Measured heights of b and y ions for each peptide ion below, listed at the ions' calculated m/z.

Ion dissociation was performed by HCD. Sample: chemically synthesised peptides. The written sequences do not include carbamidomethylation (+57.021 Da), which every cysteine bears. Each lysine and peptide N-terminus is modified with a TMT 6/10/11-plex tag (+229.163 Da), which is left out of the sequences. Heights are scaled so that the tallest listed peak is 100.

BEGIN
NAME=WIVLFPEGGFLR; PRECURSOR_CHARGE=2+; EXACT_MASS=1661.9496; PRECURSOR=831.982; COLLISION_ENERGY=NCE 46
	[175.119,53] (y1)
	[288.203,6] (y2)
	[416.250,100] (b1)
	[435.271,2] (y3)
	[492.293,4] (y4)
	[529.334,66] (b2)
	[549.314,32] (y5)
	[628.402,50] (b3)
	[678.357,2] (y6)
	[741.486,24] (b4)
	[775.410,12] (y7)
	[888.555,5] (b5)
	[922.478,6] (y8)
	[1035.562,5] (y9)
	[1134.631,5] (y10)
	[1247.715,3] (y11)
END

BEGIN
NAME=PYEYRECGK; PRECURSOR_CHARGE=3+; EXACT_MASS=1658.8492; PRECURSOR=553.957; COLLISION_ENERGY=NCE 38
	[297.168,9] (y3^2)
	[376.276,29] (y1)
	[433.297,41] (y2)
	[469.750,9] (b5^2)
	[490.286,15] (b2)
	[521.271,100] (y6^2)
	[534.272,9] (b6^2)
	[585.792,5] (y7^2)
	[593.328,28] (y3)
	[619.329,68] (b3)
	[667.324,6] (y8^2)
	[722.370,19] (y4)
	[782.392,7] (b4)
END

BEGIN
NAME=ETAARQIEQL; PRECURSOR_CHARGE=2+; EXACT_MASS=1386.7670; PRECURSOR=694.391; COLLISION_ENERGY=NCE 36
	[132.102,11] (y1)
	[260.160,15] (y2)
	[359.213,49] (b1)
	[379.722,45] (b5^2)
	[443.751,23] (b6^2)
	[460.260,23] (b2)
	[500.293,22] (b7^2)
	[531.298,42] (b3)
	[564.814,100] (b8^2)
	[602.335,38] (b4)
	[628.843,77] (b9^2)
	[630.346,9] (y5)
	[758.436,19] (b5)
	[857.484,8] (y7)
	[928.521,8] (y8)
	[1029.569,36] (y9)
	[1128.621,7] (b8)
END

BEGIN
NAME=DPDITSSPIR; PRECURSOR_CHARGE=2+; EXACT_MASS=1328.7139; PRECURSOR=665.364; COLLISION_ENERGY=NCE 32
	[175.119,30] (y1)
	[345.197,100] (b1)
	[385.256,6] (y3)
	[442.250,1] (b2)
	[472.288,4] (y4)
	[493.269,1] (y9^2)
	[557.277,49] (b3)
	[559.320,4] (y5)
	[660.367,8] (y6)
	[670.361,11] (b4)
	[771.409,6] (b5)
	[773.452,49] (y7)
	[858.441,7] (b6)
	[888.479,3] (y8)
	[945.473,16] (b7)
	[985.531,85] (y9)
	[1042.525,2] (b8)
	[1155.609,7] (b9)
END

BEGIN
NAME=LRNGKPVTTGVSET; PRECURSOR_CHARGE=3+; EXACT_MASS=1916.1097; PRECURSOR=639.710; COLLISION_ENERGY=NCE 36
	[120.066,29] (y1)
	[249.108,4] (y2)
	[250.181,3] (b2^2)
	[307.203,2] (b3^2)
	[336.140,3] (y3)
	[343.254,3] (b1)
	[499.355,1] (b2)
	[514.342,15] (b5^2)
	[562.869,3] (b6^2)
	[612.403,15] (b7^2)
	[613.398,4] (b3)
	[662.927,14] (b8^2)
	[670.420,2] (b4)
	[713.451,17] (b9^2)
	[741.961,100] (b10^2)
	[791.496,34] (b11^2)
	[835.012,21] (b12^2)
	[899.533,8] (b13^2)
	[1027.678,1] (b5)
END

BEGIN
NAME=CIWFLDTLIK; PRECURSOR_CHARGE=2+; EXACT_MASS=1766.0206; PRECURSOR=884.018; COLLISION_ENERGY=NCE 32
	[376.276,100] (y1)
	[390.201,84] (b1)
	[489.360,43] (y2)
	[503.285,83] (b2)
	[602.444,20] (y3)
	[689.364,62] (b3)
	[703.492,93] (y4)
	[818.518,47] (y5)
	[836.433,54] (b4)
	[931.603,46] (y6)
	[949.517,32] (b5)
	[1064.544,73] (b6)
	[1078.671,48] (y7)
	[1165.591,21] (b7)
	[1264.750,55] (y8)
	[1278.675,22] (b8)
	[1377.834,22] (y9)
	[1391.760,26] (b9)
END

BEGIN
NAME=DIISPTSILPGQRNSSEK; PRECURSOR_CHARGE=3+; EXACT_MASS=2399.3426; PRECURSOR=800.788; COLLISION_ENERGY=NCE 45
	[345.197,100] (b1)
	[376.276,15] (y1)
	[397.216,4] (y5^2)
	[458.281,49] (b2)
	[505.318,4] (y2)
	[571.365,32] (b3)
	[592.350,6] (y3)
	[616.333,4] (y9^2)
	[658.397,34] (b4)
	[672.875,1] (y10^2)
	[679.382,6] (y4)
	[793.425,7] (y5)
	[871.984,3] (y14^2)
	[943.530,10] (b7)
	[949.526,1] (y6)
	[1056.614,2] (b8)
	[1134.606,2] (y8)
	[1231.659,12] (y9)
	[1344.743,3] (y10)
	[1544.859,1] (y12)
	[1645.907,1] (y13)
	[1742.960,2] (y14)
END

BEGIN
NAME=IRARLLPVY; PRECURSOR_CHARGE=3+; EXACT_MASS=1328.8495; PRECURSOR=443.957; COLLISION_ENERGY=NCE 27
	[182.081,55] (y1)
	[250.181,2] (b2^2)
	[281.150,1] (y2)
	[343.254,2] (b1)
	[363.750,4] (b4^2)
	[378.202,5] (y3)
	[420.292,5] (b5^2)
	[476.835,20] (b6^2)
	[491.286,1] (y4)
	[525.361,18] (b7^2)
	[574.895,100] (b8^2)
	[831.509,2] (y7)
END

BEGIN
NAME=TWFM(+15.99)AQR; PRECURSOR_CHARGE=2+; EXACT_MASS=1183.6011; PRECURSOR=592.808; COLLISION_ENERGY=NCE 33
	[175.119,100] (y1)
	[303.178,7] (y2)
	[331.218,57] (b1)
	[374.215,24] (y3)
	[517.297,37] (b2)
	[664.366,63] (b3)
	[668.318,9] (y5)
	[811.401,23] (b4)
	[854.398,16] (y6)
	[882.438,12] (b5)
	[1010.497,14] (b6)
END

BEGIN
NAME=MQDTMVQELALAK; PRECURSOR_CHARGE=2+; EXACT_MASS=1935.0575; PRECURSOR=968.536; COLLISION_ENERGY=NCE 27
	[361.211,30] (b1)
	[376.276,84] (y1)
	[447.313,58] (y2)
	[489.269,23] (b2)
	[560.397,46] (y3)
	[604.296,100] (b3)
	[631.434,26] (y4)
	[705.344,17] (b4)
	[744.518,24] (y5)
	[836.384,41] (b5)
	[873.561,19] (y6)
	[935.453,34] (b6)
	[1001.619,30] (y7)
	[1063.511,13] (b7)
	[1100.688,16] (y8)
	[1192.554,21] (b8)
	[1305.638,23] (b9)
	[1332.776,41] (y10)
	[1376.675,22] (b10)
	[1489.759,15] (b11)
	[1560.796,11] (b12)
END